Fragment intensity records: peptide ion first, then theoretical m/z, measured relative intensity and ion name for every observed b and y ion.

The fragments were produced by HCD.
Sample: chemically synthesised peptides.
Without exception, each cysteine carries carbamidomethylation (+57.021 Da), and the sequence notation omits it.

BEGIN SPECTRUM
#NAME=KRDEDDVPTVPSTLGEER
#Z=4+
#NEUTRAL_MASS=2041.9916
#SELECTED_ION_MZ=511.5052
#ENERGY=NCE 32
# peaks
175.119/135 <y1>
302.158/54 <y5^2+>
304.162/223 <y2>
352.682/20 <y6^2+>
380.167/190 <b6^2+>
429.701/258 <b7^2+>
433.204/61 <y3>
444.725/393 <y8^2+>
478.228/66 <b8^2+>
490.226/999 <y4>
528.751/473 <b9^2+>
578.286/336 <b10^2+>
603.310/334 <y5>
644.300/55 <b5>
670.328/30 <b12^2+>
704.357/270 <y6>
759.327/248 <b6>
791.389/340 <y7>
858.395/402 <b7>
870.426/102 <b16^2+>
888.442/269 <y8>
1056.496/65 <b9>
1155.564/109 <b10>
END SPECTRUM

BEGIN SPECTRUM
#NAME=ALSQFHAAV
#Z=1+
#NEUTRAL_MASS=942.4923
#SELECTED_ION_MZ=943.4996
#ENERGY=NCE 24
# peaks
397.219/273 <y4>
544.288/129 <y5>
547.287/42 <b5>
672.346/33 <y6>
684.346/479 <b6>
755.383/999 <b7>
759.378/102 <y7>
826.421/799 <b8>
END SPECTRUM

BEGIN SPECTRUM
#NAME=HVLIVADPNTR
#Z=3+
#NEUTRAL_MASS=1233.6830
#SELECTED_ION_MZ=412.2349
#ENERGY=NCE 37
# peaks
175.119/146 <y1>
237.135/381 <b2>
244.135/124 <y4^2+>
276.167/76 <y2>
350.219/394 <b3>
390.210/197 <y3>
463.303/370 <b4>
487.262/999 <y4>
562.371/107 <b5>
602.289/41 <y5>
673.326/56 <y6>
END SPECTRUM

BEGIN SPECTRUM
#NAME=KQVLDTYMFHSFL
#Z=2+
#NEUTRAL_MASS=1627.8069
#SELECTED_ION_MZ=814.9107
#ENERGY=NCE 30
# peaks
132.102/29 <y1>
257.161/292 <b2>
279.170/133 <y2>
356.229/594 <b3>
366.202/61 <y3>
424.729/16 <b7^2+>
469.313/255 <b4>
490.250/15 <b8^2+>
503.261/792 <y4>
584.340/306 <b5>
632.313/832 <b10^2+>
650.330/291 <y5>
675.829/999 <b11^2+>
685.388/86 <b6>
749.363/253 <b12^2+>
750.863/28 <y12^2+>
781.370/199 <y6>
848.451/174 <b7>
944.433/140 <y7>
979.492/309 <b8>
1045.481/225 <y8>
1126.560/620 <b9>
1160.508/274 <y9>
1263.619/106 <b10>
1273.592/290 <y10>
1350.651/23 <b11>
1372.661/252 <y11>
1500.719/30 <y12>
END SPECTRUM